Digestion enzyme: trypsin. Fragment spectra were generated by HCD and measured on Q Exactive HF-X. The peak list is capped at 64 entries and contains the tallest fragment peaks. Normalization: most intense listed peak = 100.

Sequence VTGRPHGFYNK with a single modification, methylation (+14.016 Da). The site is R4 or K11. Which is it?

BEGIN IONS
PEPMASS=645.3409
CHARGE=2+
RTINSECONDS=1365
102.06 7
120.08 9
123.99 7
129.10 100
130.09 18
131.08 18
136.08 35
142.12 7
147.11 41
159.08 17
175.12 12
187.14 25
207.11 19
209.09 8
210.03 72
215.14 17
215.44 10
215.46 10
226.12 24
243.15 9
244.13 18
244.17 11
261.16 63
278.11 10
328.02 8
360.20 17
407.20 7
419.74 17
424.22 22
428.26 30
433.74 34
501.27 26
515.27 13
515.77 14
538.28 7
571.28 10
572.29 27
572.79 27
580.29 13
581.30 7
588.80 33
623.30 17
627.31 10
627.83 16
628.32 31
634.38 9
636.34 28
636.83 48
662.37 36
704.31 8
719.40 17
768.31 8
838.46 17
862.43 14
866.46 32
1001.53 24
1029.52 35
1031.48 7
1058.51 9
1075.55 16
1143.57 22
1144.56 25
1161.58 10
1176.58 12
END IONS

What is seen for y1 at 147.11, y2 at 261.16 and b6 at 662.37 fits R4 and does not fit K11. The site is R4, and the peptide is written VTGR(me)PHGFYNK.

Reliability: confident
Peak annotations: 120.08 = F immonium | 129.10 = y1-H2O | 130.09 = y1-NH3 | 131.08 = int(TG-CO) | 136.08 = Y immonium | 147.11 = y1 | 159.08 = int(TG) | 243.15 = y2-H2O | 244.13 = y2-NH3 | 261.16 = y2 | 278.11 = int(YN) | 360.20 = b7^2 | 407.20 = y3-NH3 | 424.22 = y3 | 428.26 = b4 | 433.74 = b8^2 | 515.27 = b9^2 | 571.28 = y4 | 572.29 = b10^2 | 572.79 = b10^2 M+1 | 628.32 = y5 | 634.38 = a6 | 636.34 = parent-H2O^2 | 636.83 = parent-NH3^2 | 662.37 = b6 | 719.40 = b7 | 838.46 = a8 | 862.43 = y7 | 866.46 = b8 | 1001.53 = a9 | 1029.52 = b9 | 1143.57 = b10